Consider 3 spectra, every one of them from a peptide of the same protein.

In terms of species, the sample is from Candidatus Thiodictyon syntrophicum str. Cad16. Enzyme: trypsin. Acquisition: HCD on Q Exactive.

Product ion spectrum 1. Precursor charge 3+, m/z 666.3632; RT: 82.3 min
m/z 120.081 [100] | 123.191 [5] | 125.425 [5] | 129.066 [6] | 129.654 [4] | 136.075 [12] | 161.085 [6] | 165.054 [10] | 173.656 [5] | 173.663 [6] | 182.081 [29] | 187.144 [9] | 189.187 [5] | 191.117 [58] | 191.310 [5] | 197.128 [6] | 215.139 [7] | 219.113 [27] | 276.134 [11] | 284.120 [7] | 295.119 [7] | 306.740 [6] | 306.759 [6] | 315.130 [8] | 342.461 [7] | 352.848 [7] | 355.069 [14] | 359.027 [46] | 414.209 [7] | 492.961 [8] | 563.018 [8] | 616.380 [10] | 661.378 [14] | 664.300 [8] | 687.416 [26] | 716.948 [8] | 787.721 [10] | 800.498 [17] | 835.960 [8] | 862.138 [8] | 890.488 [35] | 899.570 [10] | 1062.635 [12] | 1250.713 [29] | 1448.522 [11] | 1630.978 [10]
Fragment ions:
y5	616.380
y6	687.416
y7	800.498
y8	899.570
y9	1062.635
y11	1250.713
y12++	661.378
b2	219.113
b3	276.134
a2	191.117
int AG	129.066
int TL-CO	187.144
int TL-H2O	197.128
int TL	215.139
int AGAD	315.130
immonium F	120.081
immonium Y	136.075
Putative peptide: FAGADTLATSYVLAEALRK, 0.99

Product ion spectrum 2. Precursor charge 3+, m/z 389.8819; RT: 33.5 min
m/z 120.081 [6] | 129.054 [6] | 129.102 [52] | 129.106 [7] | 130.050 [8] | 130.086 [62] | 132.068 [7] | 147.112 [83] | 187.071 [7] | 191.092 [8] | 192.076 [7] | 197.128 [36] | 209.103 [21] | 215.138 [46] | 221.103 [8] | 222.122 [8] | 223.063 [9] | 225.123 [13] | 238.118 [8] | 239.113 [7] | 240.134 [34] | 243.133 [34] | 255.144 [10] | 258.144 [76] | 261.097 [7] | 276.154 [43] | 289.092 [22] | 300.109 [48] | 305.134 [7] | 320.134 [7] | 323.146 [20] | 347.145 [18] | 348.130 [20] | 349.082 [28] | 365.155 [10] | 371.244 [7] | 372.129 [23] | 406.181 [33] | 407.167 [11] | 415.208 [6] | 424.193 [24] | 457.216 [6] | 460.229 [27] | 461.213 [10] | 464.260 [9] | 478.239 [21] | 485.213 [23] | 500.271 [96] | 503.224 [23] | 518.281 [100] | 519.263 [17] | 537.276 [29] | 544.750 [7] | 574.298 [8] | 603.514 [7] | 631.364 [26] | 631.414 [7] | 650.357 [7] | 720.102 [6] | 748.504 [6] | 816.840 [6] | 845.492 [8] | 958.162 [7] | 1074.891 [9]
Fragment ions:
y1	147.112
y2	276.154
y4	518.281
y5	631.364
y7	845.492
b3	323.146
b4	424.193
b5	537.276
b6	650.357
y1-H2O	129.102
y1-NH3	130.086
y2-H2O	258.144
y4-H2O	500.271
b3-H2O	305.134
b4-H2O	406.181
b4-NH3	407.167
b5-H2O	519.263
int TL-H2O	197.128
int AH	209.103
int TL	215.138
int HT-H2O	221.103
int LE-H2O	225.123
int HT	239.113
int LE	243.133
Putative peptide: NAHTLLELEK, 0.90

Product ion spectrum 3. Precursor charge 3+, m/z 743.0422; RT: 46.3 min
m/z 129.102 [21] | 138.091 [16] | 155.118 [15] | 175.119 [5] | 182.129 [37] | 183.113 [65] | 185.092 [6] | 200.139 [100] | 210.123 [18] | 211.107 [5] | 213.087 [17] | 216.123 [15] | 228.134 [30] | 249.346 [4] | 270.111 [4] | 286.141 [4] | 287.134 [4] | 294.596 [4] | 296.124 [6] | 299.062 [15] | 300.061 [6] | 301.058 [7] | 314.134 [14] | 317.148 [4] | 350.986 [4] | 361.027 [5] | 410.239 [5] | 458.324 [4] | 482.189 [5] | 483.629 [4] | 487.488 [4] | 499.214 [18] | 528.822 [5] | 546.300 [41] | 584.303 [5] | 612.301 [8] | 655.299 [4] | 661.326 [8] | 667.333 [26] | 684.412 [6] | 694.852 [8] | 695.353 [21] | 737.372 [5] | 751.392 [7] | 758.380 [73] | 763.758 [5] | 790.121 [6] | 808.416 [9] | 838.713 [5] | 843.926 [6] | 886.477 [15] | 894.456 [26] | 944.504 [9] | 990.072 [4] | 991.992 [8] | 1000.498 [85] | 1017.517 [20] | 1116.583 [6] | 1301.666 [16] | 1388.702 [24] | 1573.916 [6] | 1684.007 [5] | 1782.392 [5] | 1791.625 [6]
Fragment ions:
y1	175.119
y5	546.300
y6	661.326
y7	758.380
y8	886.477
y9	1017.517
y10	1116.583
y12	1301.666
y13	1388.702
y13++	694.852
y14++	751.392
y15++	808.416
y16++	843.926
y17++	894.456
y19++	1000.498
y19+++	667.333
b2	228.134
b6	612.301
y19-NH3++	991.992
b2-H2O	210.123
b2-NH3	211.107
a2	200.139
a6	584.303
precursor-NH3+++	737.372
int PD-CO	185.092
int PD	213.087
int PDG	270.111
int TAN	287.134
int PDT-H2O	296.124
int PDT	314.134
int PDTAN	499.214
Putative peptide: QVPDTANISGQVMKPDGTVNR, 0.99

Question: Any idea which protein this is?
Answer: Electron transfer flavoprotein subunit beta (THSYN_13015, A0A2K8U874).

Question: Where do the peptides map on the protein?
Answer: QVPDTANISGQVMKPDGTVNR (11-31), FAGADTLATSYVLAEALRK (93-111), NAHTLLELEK (202-211).

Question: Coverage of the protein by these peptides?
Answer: The peptides cover 50 of the 296 residues, i.e. 17%.